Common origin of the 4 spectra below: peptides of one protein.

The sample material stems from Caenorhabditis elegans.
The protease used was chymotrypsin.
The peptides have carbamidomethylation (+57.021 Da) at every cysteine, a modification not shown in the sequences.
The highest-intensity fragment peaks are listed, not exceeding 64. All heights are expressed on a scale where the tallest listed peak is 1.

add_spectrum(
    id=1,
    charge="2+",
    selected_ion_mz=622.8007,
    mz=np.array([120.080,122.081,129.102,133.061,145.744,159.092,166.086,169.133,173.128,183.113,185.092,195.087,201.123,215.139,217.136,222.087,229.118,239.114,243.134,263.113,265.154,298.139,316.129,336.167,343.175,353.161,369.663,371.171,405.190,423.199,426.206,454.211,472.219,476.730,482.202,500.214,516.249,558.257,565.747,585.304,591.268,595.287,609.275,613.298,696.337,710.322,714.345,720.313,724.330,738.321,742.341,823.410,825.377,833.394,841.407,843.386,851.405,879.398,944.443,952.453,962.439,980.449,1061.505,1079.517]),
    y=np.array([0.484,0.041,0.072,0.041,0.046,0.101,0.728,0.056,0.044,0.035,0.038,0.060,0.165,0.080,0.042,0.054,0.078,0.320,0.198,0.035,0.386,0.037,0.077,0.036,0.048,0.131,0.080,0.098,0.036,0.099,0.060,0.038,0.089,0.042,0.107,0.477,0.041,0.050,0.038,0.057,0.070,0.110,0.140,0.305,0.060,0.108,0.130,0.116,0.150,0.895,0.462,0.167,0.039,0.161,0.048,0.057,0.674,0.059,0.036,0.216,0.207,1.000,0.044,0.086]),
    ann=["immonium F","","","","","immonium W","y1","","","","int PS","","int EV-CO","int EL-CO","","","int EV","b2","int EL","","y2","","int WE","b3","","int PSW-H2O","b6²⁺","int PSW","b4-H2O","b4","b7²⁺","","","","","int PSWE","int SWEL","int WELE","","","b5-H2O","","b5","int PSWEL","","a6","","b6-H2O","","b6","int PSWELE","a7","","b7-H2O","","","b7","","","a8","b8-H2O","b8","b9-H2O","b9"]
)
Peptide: THPSWELEVF [99%]

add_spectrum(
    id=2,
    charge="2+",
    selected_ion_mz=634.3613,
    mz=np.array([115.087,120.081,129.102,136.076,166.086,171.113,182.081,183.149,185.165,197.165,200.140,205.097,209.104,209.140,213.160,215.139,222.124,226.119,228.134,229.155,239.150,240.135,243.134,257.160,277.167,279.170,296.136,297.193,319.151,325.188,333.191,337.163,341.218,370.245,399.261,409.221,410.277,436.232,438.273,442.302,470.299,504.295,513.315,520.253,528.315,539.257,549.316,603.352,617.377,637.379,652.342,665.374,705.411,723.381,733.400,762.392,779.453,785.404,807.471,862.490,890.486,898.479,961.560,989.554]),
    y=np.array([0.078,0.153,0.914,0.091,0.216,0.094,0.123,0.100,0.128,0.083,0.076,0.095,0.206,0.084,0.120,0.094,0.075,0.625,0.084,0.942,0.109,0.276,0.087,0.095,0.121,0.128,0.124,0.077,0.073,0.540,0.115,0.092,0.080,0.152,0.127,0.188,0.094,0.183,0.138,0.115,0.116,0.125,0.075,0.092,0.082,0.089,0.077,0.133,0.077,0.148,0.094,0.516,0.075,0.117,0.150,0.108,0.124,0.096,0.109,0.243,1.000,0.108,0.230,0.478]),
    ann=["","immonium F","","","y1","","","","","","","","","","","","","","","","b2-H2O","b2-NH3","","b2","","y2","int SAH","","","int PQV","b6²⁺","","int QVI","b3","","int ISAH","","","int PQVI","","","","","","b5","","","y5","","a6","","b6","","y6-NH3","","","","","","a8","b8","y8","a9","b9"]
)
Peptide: KQISAHPQVIF [99%]

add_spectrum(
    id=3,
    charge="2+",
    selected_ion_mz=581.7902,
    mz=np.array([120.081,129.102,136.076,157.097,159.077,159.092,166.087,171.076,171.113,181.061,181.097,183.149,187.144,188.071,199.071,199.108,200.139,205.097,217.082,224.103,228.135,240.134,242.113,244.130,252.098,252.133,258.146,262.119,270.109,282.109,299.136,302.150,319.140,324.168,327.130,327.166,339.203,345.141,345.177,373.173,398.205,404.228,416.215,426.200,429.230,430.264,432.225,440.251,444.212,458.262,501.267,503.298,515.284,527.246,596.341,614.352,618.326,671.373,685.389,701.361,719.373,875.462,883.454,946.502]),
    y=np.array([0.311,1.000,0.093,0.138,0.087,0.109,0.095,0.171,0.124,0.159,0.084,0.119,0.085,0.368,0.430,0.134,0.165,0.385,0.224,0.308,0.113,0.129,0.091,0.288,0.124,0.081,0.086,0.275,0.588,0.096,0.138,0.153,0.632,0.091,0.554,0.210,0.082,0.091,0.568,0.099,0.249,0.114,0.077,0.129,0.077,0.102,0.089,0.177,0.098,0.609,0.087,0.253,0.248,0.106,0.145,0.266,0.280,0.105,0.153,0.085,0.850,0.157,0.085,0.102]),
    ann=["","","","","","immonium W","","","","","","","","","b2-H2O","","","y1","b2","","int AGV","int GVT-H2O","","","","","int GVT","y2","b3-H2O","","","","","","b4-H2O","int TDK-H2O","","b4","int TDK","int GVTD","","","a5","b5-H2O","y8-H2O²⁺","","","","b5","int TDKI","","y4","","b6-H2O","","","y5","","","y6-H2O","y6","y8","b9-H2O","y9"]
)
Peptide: ESAGVTDKIGW [99%]

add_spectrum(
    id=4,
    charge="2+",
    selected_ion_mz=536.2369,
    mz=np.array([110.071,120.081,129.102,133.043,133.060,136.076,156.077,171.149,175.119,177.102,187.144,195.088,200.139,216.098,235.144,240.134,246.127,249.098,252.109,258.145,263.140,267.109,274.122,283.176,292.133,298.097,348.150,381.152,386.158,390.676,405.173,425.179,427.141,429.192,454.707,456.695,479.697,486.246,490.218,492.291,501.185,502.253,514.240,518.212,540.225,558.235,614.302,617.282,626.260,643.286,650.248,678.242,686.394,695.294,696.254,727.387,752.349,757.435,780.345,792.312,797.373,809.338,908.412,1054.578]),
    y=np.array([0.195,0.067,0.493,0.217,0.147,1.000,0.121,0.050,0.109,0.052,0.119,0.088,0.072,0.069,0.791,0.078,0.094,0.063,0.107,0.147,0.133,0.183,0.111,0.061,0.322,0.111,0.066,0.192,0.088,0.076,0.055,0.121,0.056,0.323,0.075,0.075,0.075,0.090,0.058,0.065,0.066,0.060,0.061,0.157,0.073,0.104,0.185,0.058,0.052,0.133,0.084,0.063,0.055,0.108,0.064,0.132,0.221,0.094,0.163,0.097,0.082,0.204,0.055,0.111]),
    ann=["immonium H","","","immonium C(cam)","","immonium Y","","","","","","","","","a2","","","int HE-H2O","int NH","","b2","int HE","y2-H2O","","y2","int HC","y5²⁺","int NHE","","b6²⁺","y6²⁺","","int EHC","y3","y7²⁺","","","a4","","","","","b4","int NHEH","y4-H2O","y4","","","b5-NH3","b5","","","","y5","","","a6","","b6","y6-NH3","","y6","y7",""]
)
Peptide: YVNHEHCL [99%]

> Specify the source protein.
phenylalanine--tRNA ligase (fars-2, G5ECI8).

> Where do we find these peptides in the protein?
YVNHEHCL (144-151), THPSWELEVF (276-285), ESAGVTDKIGW (305-315), KQISAHPQVIF (360-370).

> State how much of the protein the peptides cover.
40/458 residues (9%).